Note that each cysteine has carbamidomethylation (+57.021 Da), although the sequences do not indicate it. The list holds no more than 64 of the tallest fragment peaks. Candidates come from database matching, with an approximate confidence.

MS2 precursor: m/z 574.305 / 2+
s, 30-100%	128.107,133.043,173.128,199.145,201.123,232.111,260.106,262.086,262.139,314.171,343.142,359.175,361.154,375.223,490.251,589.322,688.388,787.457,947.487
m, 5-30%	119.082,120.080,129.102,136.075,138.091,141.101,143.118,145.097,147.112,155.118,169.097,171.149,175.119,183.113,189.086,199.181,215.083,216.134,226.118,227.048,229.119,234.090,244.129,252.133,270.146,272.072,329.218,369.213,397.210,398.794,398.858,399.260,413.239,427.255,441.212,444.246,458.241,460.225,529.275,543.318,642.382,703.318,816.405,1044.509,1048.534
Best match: VTCVVVDIS[+27.9949]K
Reliability: 0.90
Modified residues: formylation on S9
Calculated monoisotopic mass: 1146.5955 Da
Backbone bonds with an ion: 9 of 9
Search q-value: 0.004
Precursor neutral mass: 1146.595 Da
Order not fixed by the main ion series: none
Peak annotations: 232.11 -> internal CV-CO; 688.39 -> y6; 173.13 -> a2; 260.11 -> internal CV; 589.32 -> y5; 490.25 -> y4; 133.04 -> imm C(cam); 201.12 -> b2; 359.18 -> internal CVV; 787.46 -> y7; 314.17 -> internal VVD; 262.14 -> y2; 343.14 -> b3-H2O; 262.09 -> internal TC; 375.22 -> y3; 199.15 -> internal VV; 947.49 -> y8; 361.15 -> b3; 244.13 -> y2-H2O; 413.24 -> internal VVVD; 183.11 -> b2-H2O; 171.15 -> internal VV-CO; 147.11 -> y1; 460.23 -> b4; 1048.53 -> y9; 234.09 -> internal TC-CO; 458.24 -> internal CVVV; 229.12 -> internal DI; 129.10 -> y1-H2O; 427.26 -> internal VVDI

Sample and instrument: Taxonomy: Homo sapiens. Sample details: strain: MCF-7; material: cells; health: breast cancer cell line; extract: anti-Flag affinity purification. Peptides were generated by digestion with trypsin. Fragment spectra were generated by HCD and measured on Q Exactive.